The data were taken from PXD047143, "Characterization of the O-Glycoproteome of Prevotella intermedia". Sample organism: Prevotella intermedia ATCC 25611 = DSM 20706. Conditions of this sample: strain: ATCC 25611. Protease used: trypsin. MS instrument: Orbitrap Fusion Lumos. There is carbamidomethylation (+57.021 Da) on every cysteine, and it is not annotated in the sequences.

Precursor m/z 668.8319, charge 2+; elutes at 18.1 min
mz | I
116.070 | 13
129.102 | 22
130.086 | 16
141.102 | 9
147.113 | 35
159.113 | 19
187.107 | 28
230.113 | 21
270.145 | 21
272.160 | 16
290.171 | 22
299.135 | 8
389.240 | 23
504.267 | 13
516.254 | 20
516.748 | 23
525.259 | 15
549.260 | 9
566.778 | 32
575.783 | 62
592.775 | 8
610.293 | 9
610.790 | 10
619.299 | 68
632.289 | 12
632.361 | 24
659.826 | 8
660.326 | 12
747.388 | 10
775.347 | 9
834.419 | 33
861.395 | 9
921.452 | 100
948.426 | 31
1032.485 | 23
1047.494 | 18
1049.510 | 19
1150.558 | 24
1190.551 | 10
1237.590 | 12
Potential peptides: {"VSTQSSDKDVE[Methyl]K": "highly likely, 90%"}
PTMs: methylation on E11
Calculated mass: 1335.6518 Da
Matched intensity: 91%
Cleavages seen: 11 of 11
Measured neutral mass: 1335.649 Da
Ion assignments: y8 = 921.452, y11++ = 619.299, y10++ = 575.783, y1 = 147.113, y7 = 834.419, y10-H2O++ = 566.778, b9 = 948.426, b2 = 187.107, y10 = 1150.558, y5 = 632.361, y3 = 389.240, y9-NH3++ = 516.748, y9-NH3 = 1032.485, y2 = 290.171, y1-H2O = 129.102, int. TQ = 230.113, b3-H2O = 270.145, y9-H2O++ = 516.254, a2 = 159.113, y9 = 1049.510, b10 = 1047.494, y2-H2O = 272.160, y1-NH3 = 130.086, y9++ = 525.259, y4 = 504.267, y11 = 1237.590, prec-NH3++ = 660.326, y11-NH3++ = 610.790, y6 = 747.388, b11 = 1190.551, y11-H2O++ = 610.293, prec-H2O++ = 659.826